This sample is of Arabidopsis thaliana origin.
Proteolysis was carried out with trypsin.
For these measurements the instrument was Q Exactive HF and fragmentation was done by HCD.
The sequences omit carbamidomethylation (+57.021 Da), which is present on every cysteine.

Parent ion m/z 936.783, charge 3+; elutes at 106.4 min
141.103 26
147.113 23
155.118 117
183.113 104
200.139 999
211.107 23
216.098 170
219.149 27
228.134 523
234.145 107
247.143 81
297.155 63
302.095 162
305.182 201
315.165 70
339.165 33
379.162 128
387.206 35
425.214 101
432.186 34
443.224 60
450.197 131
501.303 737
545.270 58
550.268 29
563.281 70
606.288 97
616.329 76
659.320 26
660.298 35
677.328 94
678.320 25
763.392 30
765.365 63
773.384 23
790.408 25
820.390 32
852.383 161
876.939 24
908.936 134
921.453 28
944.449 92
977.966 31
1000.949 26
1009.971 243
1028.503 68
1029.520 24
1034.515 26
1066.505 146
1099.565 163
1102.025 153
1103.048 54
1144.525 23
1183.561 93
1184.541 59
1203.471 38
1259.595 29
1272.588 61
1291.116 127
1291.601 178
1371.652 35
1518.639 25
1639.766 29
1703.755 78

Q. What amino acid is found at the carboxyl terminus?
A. Residue: lysine (K).

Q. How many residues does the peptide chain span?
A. A total of 25 residues.

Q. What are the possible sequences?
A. NISQYAIMAIGM[Oxidation]QVEDHQFDPVASK
Conf.: 99%
Other candidates: n/a

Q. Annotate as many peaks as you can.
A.
200.139  a2
501.303  y5
228.134  b2
1009.971  y18++
305.182  y3
1291.601  b12-H2O
216.098  int(SQ)
852.383  y15++
1102.025  y20++
1066.505  y19++
908.936  y16++
450.197  int(SQYA)
379.162  int(SQY)
1291.116  y23++
234.145  y2
425.214  b4-H2O
606.288  b5
677.328  b6
1183.561  y21++
944.449  y17++
1703.755  y15
616.329  y6
315.165  b3
1028.503  y9
297.155  b3-H2O
1272.588  y11
443.224  b4
387.206  int(AIMA)
1371.652  y12
660.298  b6-NH3
820.390  y15-CH4SO++
977.966  y18-CH4SO++
763.392  y7
1639.766  y15-CH4SO
921.453  b8
1034.515  y19-CH4SO++
1000.949  y18-H2O++
659.320  b6-H2O
790.408  b7
773.384  b7-NH3
147.113  y1
211.107  b2-NH3

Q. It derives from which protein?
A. Glutathione S-transferase F2 (GSTF2, P46422), residues 93 to 117; it is shared, with other genes numbering 2.

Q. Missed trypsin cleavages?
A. No, none.